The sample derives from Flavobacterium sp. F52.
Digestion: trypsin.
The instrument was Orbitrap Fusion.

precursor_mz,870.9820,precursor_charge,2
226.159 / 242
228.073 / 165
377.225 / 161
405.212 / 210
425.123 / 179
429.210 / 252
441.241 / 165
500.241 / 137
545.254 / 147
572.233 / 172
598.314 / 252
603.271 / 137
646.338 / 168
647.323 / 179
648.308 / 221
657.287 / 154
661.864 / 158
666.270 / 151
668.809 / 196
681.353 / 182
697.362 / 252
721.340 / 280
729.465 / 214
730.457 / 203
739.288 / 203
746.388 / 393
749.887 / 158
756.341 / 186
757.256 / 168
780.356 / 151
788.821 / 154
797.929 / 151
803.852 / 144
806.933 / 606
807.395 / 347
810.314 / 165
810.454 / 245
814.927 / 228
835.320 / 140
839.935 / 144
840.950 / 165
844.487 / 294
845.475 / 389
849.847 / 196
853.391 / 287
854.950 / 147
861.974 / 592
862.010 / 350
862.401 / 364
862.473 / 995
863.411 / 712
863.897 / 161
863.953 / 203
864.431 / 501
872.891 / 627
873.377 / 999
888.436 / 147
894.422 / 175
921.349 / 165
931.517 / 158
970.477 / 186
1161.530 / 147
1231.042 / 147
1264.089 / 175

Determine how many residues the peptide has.
It contains 15 residues.

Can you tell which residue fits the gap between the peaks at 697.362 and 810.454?
The separation is 113.092, consistent with leucine or isoleucine (L/I) at residue mass 113.084.

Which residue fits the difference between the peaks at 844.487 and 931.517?
The gap is 87.030, which matches serine (S), residue mass 87.032.

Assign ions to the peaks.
{"y6": 729.465, "y7 +D": 844.487, "y8 +S": 931.517, "y14++": 806.933, "b2 +KP": 226.159, "b4 +NT": 441.241, "b6 +QQ": 697.362, "b7 +L": 810.454, "y13-NH3++": 749.887, "y14-H2O++": 797.929, "b12-NH3++": 661.864, "prec-H2O++": 861.974, "prec-NH3++": 862.473}

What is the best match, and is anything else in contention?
{"KPNTQQLSDLTIQVR": "very high"}

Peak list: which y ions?
y6, y7, y8 and y14.